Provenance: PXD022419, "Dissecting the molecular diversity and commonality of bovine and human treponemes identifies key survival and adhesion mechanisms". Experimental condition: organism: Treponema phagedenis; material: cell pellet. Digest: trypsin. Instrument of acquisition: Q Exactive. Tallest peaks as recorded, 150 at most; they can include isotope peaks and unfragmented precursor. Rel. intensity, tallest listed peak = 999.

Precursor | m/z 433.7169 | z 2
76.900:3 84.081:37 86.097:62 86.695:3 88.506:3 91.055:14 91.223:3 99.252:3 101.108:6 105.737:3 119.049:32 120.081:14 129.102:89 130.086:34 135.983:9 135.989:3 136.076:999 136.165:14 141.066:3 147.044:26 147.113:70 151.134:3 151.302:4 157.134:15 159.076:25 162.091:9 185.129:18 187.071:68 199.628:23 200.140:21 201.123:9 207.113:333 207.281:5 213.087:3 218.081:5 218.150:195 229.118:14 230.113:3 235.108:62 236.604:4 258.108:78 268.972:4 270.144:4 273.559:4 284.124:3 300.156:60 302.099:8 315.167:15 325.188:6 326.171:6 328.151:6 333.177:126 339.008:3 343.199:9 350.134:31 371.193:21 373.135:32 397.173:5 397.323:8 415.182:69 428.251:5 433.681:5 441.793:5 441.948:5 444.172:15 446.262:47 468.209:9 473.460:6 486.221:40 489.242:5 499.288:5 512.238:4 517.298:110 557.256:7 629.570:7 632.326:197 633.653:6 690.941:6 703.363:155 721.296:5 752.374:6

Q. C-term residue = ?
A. Residue: lysine (K).

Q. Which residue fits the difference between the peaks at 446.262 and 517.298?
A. The peaks are 71.036 apart, matching alanine (A) with residue mass 71.037.

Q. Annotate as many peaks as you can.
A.
147.11,y1
218.15,y2
333.18,y3
446.26,y4
517.30,y5
632.33,y6
703.36,y7
235.11,b2
350.13,b3
129.10,y1-H2O
130.09,y1-NH3
200.14,y2-H2O
201.12,y2-NH3
315.17,y3-H2O
428.25,y4-H2O
499.29,y5-H2O
207.11,a2
157.13,AL-CO internal
159.08,AD-CO internal
185.13,AL internal
187.07,AD internal
229.12,LD internal
258.11,ADA internal
300.16,DAL internal
371.19,ADAL internal
415.18,DALD internal
84.08,imm K-NH3
86.10,imm L/I
101.11,imm K
136.08,imm Y

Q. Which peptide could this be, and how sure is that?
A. {"YADALDAK": "99%"}